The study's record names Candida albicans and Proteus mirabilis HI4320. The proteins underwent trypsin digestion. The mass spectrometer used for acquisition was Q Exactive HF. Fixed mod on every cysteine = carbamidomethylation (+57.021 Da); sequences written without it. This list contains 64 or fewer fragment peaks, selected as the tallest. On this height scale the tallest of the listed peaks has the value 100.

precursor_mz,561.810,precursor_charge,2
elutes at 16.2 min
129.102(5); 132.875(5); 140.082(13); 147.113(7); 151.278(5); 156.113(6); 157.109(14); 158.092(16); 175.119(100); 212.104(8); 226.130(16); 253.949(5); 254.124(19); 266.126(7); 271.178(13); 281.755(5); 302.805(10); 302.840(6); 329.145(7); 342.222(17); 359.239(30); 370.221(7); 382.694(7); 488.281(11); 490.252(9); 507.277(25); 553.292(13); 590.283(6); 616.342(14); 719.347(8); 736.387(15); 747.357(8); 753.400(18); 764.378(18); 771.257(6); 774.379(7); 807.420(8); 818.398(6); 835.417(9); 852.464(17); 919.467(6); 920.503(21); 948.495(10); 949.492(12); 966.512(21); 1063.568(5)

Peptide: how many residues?
The peptide has 9 residues.

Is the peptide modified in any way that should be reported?
No, none.

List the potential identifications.
RNVHQEALR [99%]

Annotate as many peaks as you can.
y1-H2O 157.109, y1-NH3 158.092, y1 175.119, b2-NH3 254.124, internal HQ 266.126, y2-NH3 271.178, internal QEA 329.145, a3 342.222, y3 359.239, b3 370.221, b6²⁺ 382.694, y4 488.281, b4-NH3 490.252, b4 507.277, prec-NH3²⁺ 553.292, y5 616.342, a6 736.387, b6-NH3 747.357, y6 753.400, b6 764.378, a7 807.420, b7-NH3 818.398, b7 835.417, y7 852.464, a8 920.503, b8 948.495, y8-NH3 949.492, y8 966.512